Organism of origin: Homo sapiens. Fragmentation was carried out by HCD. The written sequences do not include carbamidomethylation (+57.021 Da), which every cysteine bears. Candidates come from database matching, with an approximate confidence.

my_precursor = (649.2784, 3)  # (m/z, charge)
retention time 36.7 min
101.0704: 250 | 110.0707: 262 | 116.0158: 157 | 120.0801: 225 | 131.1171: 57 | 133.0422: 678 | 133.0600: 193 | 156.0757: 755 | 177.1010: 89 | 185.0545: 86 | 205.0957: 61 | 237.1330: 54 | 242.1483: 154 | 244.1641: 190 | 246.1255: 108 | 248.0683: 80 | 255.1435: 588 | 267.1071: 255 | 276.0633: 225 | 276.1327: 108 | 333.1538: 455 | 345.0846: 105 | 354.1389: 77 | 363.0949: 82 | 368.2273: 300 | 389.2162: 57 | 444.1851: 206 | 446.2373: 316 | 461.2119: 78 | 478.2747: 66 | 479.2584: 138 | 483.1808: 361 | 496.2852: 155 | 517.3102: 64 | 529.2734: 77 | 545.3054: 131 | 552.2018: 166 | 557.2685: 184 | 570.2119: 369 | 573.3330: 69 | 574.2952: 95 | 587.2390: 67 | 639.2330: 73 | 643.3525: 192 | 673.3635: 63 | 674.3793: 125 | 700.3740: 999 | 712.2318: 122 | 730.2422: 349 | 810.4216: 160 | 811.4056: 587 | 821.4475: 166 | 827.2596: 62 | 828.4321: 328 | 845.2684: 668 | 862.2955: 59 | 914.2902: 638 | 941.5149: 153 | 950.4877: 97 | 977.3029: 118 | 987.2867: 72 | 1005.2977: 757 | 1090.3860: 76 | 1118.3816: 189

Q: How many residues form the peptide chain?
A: 16 residues long.

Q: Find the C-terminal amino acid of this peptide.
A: Histidine [H].

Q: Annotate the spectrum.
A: y1 156.0757, y2 255.1435, y3 368.2273, y4 496.2852, y5 643.3525, y6 700.3740, y7 828.4321, y8 941.5149, b2 267.1071, b3 354.1389, b4 483.1808, b5 570.2119, b6 730.2422, b7 845.2684, b8 1005.2977, b9 1118.3816, y2-H2O 237.1330, y4-H2O 478.2747, y4-NH3 479.2584, y7-NH3 811.4056, b5-H2O 552.2018, b6-H2O 712.2318, b7-H2O 827.2596, b8-H2O 987.2867, a8 977.3029, a9 1090.3860, internal GF-CO 177.1010, internal GF 205.0957, internal LQ 242.1483, internal SC 248.0683, internal CD 276.0633, internal FQ 276.1327, internal QGF 333.1538, internal SCD-H2O 345.0846, internal SCD 363.0949, internal FQI 389.2162, internal LQGF 446.2373, internal QGFQ 461.2119, Imm-Q 101.0704, Imm-H 110.0707, Imm-F 120.0801, Imm-C(cam) 133.0422

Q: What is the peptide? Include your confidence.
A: HESESCDCLQGFQIVH (secure, 99%)

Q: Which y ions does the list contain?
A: y1, y2, y3, y4, y5, y6, y7 and y8.

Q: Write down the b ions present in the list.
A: b2, b3, b4, b5, b6, b7, b8 and b9.

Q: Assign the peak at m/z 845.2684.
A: m/z 845.2684 is identified as b7, representing the first 7 residues (HESESCD), charge 1+.

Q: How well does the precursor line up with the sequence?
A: The theoretical value, m/z 649.2771, yields a relative error of +2.0 ppm.